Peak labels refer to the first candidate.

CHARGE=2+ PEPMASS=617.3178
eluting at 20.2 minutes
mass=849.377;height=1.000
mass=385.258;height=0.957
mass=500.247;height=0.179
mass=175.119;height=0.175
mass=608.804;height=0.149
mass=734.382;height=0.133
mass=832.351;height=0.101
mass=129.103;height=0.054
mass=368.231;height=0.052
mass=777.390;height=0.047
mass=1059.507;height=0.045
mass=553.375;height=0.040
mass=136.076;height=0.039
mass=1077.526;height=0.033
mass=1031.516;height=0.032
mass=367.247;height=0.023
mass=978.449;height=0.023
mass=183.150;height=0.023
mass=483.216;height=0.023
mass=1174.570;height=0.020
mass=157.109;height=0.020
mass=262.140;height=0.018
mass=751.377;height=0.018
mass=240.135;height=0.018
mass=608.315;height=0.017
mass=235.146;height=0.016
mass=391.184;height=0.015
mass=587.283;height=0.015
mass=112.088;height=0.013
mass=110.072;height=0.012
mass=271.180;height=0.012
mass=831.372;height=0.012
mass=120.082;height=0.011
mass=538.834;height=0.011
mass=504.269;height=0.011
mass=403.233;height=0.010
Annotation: Imm-R-NH3 112.088, Imm-F 120.082, y1-H2O 157.109, y1 175.119, y2-NH3 271.180, y3-H2O 367.247, y3-NH3 368.231, y3 385.258, b4-NH3 483.216, b4 500.247, b5 587.283, prec-H2O++ 608.315, prec-NH3++ 608.804, y6 734.382, b7-H2O 831.372, b7-NH3 832.351, b7 849.377, y8 978.449, a9 1031.516, b9 1059.507, y9 1077.526
Plausible peptides:
#1 RVEDSFDPIR	high, 99%
Elemental formula: C53H84N16O18 | Monoisotopic mass: 1232.6149 Da | Mass error: +4.9 ppm | Intensity explained: 90% | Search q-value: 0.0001 | Measured neutral mass: 1232.621 Da

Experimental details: This sample is of Desulfofundulus sp. TPOSR origin. Conditions of this sample: strain: TPOSR (DSM 110707); genome: GCF_011393055.1; material: cells; treatment: lactate (20 mM) as electron donor; time: mid-exponential phase. Proteolysis was carried out with trypsin. Setup: Orbitrap Exploris 480, HCD.